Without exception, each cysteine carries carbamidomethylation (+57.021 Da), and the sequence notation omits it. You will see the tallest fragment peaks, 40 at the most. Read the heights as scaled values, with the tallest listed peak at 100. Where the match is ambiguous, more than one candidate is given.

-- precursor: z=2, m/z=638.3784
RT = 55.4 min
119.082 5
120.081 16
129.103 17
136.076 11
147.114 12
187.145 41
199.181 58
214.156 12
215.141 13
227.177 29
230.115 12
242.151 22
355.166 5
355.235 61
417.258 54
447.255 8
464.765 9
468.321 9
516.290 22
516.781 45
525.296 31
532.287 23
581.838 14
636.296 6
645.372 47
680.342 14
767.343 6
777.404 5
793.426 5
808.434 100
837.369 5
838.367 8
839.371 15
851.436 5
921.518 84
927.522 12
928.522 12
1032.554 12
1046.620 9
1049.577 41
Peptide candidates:
  LLQLYLDNRK (99%)
Molecular formula: C58H98N16O16
Calculated monoisotopic mass: 1274.7347 Da
Error: +5.9 ppm
Share of listed intensity explained: 77%
Backbone bonds with an ion: 8 of 9
From protein: COMM domain-containing protein 2 (COMMD2, Q86X83)
Protein positions: 99-108
Organism: Homo sapiens
Matched peaks: 147.114 y1, 417.258 y3, 532.287 y4, 645.372 y5, 808.434 y6, 921.518 y7, 1049.577 y8, 525.296 y8++, 581.838 y9++, 227.177 b2, 355.235 b3, 468.321 b4, 129.103 y1-H2O, 1032.554 y8-NH3, 516.290 y8-H2O++, 516.781 y8-NH3++, 199.181 a2, 214.156 int LQ-CO, 242.151 int LQ, 136.076 Imm-Y

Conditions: The analysed material came from Homo sapiens. MS2 fragmentation method: HCD.